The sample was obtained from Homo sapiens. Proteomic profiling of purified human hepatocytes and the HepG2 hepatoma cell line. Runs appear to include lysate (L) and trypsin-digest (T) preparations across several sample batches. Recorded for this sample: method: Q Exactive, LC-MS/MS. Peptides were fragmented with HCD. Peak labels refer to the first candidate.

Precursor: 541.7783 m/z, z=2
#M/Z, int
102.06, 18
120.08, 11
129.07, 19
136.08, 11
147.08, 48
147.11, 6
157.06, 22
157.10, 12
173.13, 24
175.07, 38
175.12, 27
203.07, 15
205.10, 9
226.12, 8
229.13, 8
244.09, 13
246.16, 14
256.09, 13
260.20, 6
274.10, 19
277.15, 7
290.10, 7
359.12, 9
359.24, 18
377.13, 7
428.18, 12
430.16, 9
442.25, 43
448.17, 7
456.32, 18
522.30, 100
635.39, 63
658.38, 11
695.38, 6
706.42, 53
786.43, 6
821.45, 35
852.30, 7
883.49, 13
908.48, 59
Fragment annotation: 175.12 (y1+); 246.16 (y2+); 359.24 (y3+); 522.30 (y4+); 635.39 (y5+); 706.42 (y6+); 821.45 (y7+); 908.48 (y8+); 175.07 (b2+); 377.13 (b4+); 448.17 (b5+); 229.13 (y2-NH3+); 157.06 (b2-H2O+); 244.09 (b3-H2O+); 359.12 (b4-H2O+); 430.16 (b5-H2O+); 147.08 (a2+); 203.07 (internal SD); 256.09 (internal SDA-H2O); 274.10 (internal SDA); 277.15 (internal IY); 290.10 (internal SSD); 136.08 (Imm-Y)
Putative peptide: SSSDAIYLAR
Certainty: 99%
Modifications: none
Chemical formula: C46H75N13O17
Explained intensity: 72%
Bonds covered: 8 of 9
Protein: 3-ketoacyl-CoA thiolase, mitochondrial (ACAA2, P42765)
Taxon: Homo sapiens
Precursor neutral mass: 1081.542 Da